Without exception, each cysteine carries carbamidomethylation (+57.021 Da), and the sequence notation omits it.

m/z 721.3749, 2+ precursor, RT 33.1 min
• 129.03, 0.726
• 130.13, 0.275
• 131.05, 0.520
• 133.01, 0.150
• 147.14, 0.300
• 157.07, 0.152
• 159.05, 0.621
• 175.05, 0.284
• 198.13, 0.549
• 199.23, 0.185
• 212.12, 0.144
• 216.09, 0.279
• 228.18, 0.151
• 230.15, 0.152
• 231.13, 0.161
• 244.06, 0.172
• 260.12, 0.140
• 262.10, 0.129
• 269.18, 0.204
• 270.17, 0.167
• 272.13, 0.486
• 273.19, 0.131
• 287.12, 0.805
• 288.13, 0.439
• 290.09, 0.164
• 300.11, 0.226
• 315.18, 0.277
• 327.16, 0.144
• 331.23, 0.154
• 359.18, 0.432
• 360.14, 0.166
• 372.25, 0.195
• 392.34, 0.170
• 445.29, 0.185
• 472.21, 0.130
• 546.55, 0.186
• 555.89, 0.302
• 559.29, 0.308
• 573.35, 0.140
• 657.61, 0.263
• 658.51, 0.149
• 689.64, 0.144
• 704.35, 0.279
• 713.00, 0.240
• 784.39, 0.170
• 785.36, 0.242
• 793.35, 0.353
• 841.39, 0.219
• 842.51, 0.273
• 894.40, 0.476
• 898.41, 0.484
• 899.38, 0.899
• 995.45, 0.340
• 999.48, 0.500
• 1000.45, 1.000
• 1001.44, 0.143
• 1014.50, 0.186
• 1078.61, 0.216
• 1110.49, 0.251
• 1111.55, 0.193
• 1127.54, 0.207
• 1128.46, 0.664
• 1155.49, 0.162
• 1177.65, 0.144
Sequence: ASGVQTGGPNTLSPR
Chance of being right: 0.99
Alternative assignments: -
Modifications: none
Formula: C59H100N20O22
Precursor mass error: +2.2 ppm
Explained intensity: 36%
Cleavages seen: 12 of 14
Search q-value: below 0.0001
Observed mass: 1440.735 Da
Residues the ladder does not order: A1-S2, P9-N10
Labelled peaks: {"a2": 131.05, "y1-H2O": 157.07, "b2": 159.05, "y1": 175.05, "b3-H2O": 198.13, "b3": 216.09, "y2": 272.13, "a4": 287.12, "b4": 315.18, "y3": 359.18, "y4": 472.21, "y5": 573.35, "y7": 784.39, "y8": 841.39, "y9": 898.41, "y10": 999.48, "y11-NH3": 1110.49, "y11-NH3 isotope": 1111.55, "y11": 1127.54}

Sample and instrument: The biological source of the sample is Salmonella phage SPN3US. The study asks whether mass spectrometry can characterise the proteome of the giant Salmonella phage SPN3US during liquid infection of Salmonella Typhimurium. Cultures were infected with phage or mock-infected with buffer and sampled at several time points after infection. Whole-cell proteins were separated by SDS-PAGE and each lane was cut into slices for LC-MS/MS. Conditions of this sample: material: cells; medium: M9CA medium with glucose. Protease used: trypsin. Recorded on Orbitrap Fusion Lumos. Low-resolution MS/MS; allow 0.5 m/z on fragment masses.